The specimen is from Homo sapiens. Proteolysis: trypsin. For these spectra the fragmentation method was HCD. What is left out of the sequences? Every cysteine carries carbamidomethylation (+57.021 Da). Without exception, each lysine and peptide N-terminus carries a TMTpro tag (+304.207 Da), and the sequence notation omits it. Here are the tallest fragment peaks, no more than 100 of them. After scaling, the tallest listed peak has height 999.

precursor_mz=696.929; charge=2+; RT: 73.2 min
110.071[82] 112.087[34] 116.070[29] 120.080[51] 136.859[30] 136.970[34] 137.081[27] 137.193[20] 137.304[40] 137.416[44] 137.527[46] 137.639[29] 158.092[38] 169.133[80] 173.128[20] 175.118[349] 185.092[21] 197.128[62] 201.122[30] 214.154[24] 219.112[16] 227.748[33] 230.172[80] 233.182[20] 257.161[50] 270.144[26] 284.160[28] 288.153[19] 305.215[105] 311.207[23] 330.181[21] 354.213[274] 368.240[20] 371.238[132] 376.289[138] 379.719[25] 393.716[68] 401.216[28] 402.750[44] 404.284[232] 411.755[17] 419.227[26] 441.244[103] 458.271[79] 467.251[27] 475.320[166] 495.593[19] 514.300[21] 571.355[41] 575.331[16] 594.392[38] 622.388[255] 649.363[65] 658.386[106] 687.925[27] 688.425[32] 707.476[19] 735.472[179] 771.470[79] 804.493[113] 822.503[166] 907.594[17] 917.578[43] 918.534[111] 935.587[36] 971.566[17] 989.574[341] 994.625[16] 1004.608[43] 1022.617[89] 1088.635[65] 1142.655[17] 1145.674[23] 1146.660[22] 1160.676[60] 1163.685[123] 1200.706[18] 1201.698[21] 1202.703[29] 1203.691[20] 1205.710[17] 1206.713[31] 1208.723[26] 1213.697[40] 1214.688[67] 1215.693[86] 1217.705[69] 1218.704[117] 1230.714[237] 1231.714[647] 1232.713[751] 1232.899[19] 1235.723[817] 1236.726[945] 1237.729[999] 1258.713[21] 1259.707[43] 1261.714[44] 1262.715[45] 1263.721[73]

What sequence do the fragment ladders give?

The neutral mass calculated from the precursor m/z 696.929 and charge 2+ is 1391.843 Da.

y ladder (C-terminus first), start = water + proton (19.018):
y1 175.118: +156.100 = R
y3 371.238: +196.120 = possibly P + V (order not shown)
y4 458.271: +87.033 = S
y5 571.355: +113.084 = L/I
y6 658.386: +87.031 = S
y7 771.470: +113.084 = L/I
y8 918.534: +147.064 = F
y9 989.574: +71.040 = A
Step from the final y ion to the whole peptide (MH+): 403.28 = V with the terminal +304.21

b series read N-terminus first; origin at a proton (1.007):
b1 404.284: +403.277 = V with the terminal +304.21
b2 475.320: +71.036 = A
b3 622.388: +147.068 = F
b4 735.472: +113.084 = L/I
b5 822.503: +87.031 = S
b6 935.587: +113.084 = L/I
b7 1022.617: +87.030 = S
What is left from the last b ion to MH+ less water: 352.22 = residues not identified by this step

These steps get as far as VAFLSLS<196.120>R, leaving the gaps open. L stands for leucine or isoleucine, which have the same mass.

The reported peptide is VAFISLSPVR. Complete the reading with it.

PV accounts for the 196.120 gap (calc. 196.121).
Calculated mass 1391.846 Da; observed 1391.843 Da.

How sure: 0.99
Ions assigned: {"y1": 175.12, "y9": 989.57, "y3-NH3": 354.21, "b3": 622.39, "b1": 404.28, "b4": 735.47, "b5": 822.50, "b2": 475.32, "a1": 376.29, "y3": 371.24, "b5-H2O": 804.49, "y8": 918.53, "y6": 658.39, "tag ion": 305.22, "y4-NH3": 441.24, "b7": 1022.62, "y7": 771.47, "y4": 458.27, "imm. F": 120.08, "y2-NH3": 257.16, "b7-H2O": 1004.61, "b6-H2O": 917.58, "y5": 571.36, "y1-NH3": 158.09, "a3": 594.39, "b6": 935.59, "imm. R-NH3": 112.09, "parent-H2O^2 iso1": 688.43, "int SPV": 284.16, "parent-H2O^2": 687.93, "int SLS-H2O": 270.14, "int AFIS": 419.23, "a4": 707.48, "int SLS": 288.15, "a6": 907.59, "y9-H2O": 971.57, "a7": 994.63}